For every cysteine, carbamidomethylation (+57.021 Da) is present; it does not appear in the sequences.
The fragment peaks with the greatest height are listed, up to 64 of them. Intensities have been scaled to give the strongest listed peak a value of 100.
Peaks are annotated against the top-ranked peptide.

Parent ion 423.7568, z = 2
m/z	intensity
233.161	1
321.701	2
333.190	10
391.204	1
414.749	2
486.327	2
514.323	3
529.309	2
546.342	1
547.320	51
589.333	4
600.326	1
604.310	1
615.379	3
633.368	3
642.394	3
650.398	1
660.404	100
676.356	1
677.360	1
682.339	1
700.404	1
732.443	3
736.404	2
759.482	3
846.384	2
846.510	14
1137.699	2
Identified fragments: y3 = 333.190 | y4 = 547.320 | y5 = 660.404 | y6 = 759.482 | b4 = 514.323 | b5 = 615.379 | y4-H2O = 529.309 | y5-H2O = 642.394 | y5-H2O++ = 321.701 | a4 = 486.327 | precursor-H2O++ = 414.749 | precursor = 846.510
Best candidate: SVIK(+86.04)TGR - fairly high, 90%
Mods: hydroxyisobutyrylation on K4
Molecular formula: C36H67N11O12
Calculated monoisotopic mass: 845.4971 Da
Mass error: +2.3 ppm
Matched intensity: 88%
Bond coverage: 5 of 6
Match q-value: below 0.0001
From protein: 2-oxoisovalerate dehydrogenase subunit beta, mitochondrial (Bckdhb, Q6P3A8)
Position in protein: 316-322
Taxon: Mus musculus
Precursor neutral mass: 845.499 Da

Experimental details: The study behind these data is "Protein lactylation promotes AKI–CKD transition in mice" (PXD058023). Derived from Mus musculus. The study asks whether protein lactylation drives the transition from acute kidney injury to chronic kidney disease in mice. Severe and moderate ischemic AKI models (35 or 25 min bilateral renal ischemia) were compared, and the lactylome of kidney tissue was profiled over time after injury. Protein cleavage by trypsin. For these measurements the instrument was timsTOF Pro. Processing: isotope clusters collapsed and converted to charge 1; other peaks left as measured.